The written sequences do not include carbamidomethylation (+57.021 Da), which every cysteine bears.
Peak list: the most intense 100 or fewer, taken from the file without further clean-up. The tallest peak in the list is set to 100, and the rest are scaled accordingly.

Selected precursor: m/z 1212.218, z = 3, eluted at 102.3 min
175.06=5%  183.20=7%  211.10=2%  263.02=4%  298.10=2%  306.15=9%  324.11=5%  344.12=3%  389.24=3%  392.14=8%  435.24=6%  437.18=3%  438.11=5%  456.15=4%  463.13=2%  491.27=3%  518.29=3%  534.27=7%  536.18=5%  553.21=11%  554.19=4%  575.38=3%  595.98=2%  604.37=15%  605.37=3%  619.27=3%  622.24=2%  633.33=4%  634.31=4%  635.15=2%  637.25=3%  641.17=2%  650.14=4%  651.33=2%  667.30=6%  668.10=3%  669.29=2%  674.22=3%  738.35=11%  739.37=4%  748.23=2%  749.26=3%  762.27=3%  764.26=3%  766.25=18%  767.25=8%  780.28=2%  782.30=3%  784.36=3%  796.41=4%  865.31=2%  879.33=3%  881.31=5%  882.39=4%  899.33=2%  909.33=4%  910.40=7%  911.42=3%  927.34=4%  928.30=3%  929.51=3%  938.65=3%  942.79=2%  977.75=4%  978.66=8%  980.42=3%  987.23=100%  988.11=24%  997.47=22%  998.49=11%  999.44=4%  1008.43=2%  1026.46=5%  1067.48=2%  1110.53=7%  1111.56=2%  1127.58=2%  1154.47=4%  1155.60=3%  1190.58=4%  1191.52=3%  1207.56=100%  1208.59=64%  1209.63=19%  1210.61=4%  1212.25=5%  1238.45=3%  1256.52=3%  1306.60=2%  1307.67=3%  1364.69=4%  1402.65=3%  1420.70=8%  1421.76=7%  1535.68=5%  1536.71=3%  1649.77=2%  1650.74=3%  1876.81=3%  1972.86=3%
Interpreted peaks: 175.06 y1, 263.02 b2, 306.15 y2, 392.14 b3, 435.24 y3, 491.27 b4, 534.27 y4, 604.37 y10^2, 633.33 y5, 762.27 b7-H2O, 780.28 b7, 796.41 y6, 899.33 a8, 909.33 b8-H2O, 910.40 y7, 911.42 y7 M+1, 927.34 b8, 938.65 y17^2, 980.42 y8-NH3, 987.23 y18^2, 997.47 y8, 998.49 y8 M+1, 1008.43 b9-H2O, 1026.46 b9, 1110.53 y9, 1111.56 y9 M+1, 1190.58 y10-NH3, 1191.52 y10-NH3 M+1, 1207.56 y10, 1208.59 y10 M+1, 1256.52 b11-H2O, 1306.60 y11, 1402.65 y13-H2O, 1420.70 y13, 1421.76 y13 M+1, 1535.68 y14, 1536.71 y14 M+1, 1649.77 y15, 1972.86 y18
Candidate: FDEVSSDFVTFSWDPPENDGGVPISNYVVEMR 99%
Mods: none; Chemical formula: C163H232N38O55S; Calculated mass: 3633.6246 Da; Cleavages seen: 22 of 31; From protein: Titin (TTN, Q8WZ42); Position in protein: 22095-22126; Species: Homo sapiens; Measured neutral mass: 3633.632 Da; Stretches of unproven order: F1-D2, S5-D7, T10-D14, P16-E17

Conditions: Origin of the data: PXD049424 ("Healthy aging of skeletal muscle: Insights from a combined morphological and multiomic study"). Organism: Homo sapiens. Sample details: material: skeletal muscle biopsy; clinical group: healthy (no neuromuscular disorder); extract: whole tissue protein lysate, tryptic digest. Enzyme: trypsin. Spectra from Orbitrap Fusion Lumos, fragmentation method HCD. Low-resolution MS/MS; allow 0.5 m/z on fragment masses.